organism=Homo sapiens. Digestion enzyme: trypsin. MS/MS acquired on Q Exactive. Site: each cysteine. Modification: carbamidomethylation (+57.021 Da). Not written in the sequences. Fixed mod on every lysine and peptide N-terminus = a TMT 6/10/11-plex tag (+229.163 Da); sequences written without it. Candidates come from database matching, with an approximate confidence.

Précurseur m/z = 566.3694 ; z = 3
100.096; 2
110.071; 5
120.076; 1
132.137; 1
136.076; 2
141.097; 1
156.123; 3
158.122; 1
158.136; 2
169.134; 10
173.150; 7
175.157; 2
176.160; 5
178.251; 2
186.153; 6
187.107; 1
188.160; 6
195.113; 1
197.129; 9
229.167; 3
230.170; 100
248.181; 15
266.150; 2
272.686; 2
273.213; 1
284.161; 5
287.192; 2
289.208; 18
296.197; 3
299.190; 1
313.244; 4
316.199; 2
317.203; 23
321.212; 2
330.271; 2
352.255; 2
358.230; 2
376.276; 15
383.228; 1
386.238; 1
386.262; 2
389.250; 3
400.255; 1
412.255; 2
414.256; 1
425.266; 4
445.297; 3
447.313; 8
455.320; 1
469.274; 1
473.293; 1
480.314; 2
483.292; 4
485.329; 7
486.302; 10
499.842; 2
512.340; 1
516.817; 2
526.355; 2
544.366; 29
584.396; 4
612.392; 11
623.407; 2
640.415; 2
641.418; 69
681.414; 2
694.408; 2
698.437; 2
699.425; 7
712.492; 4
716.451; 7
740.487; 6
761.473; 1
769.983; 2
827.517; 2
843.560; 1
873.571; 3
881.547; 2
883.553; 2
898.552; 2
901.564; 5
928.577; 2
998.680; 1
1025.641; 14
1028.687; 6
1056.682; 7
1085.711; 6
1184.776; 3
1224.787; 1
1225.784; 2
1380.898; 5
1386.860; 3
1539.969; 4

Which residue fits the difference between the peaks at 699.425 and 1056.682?
The residue matching the gap of 357.257 is lysine (K) with a TMT 6/10/11-plex tag, residue mass 357.258.

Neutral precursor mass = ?
1696.086 Da, from (m/z − 1.00728) × 3.

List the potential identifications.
{"SPVVSKPPAK": 0.99}

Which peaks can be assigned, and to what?
230.170,tag ion
266.150,internal PPA
272.686,y3²⁺
289.208,a1
296.197,internal PVV
317.203,b1
321.212,y4²⁺
376.276,y1
383.228,internal PVVS
386.262,a2
414.256,b2
447.313,y2
485.329,a3
499.842,y5²⁺
526.355,y3-H2O
544.366,y3
584.396,a4
612.392,b4
623.407,y4-H2O
641.418,y4
681.414,b5-H2O
699.425,b5
740.487,internal PVVSK
998.680,y5
1028.687,a6
1056.682,b6
1085.711,y6
1184.776,y7
1380.898,y9

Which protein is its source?
TATA element modulatory factor (TMF1, P82094), residues 112 to 121.

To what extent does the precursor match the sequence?
Theoretical m/z 566.3691; mass error +0.5 ppm.

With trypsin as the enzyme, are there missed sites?
No, none.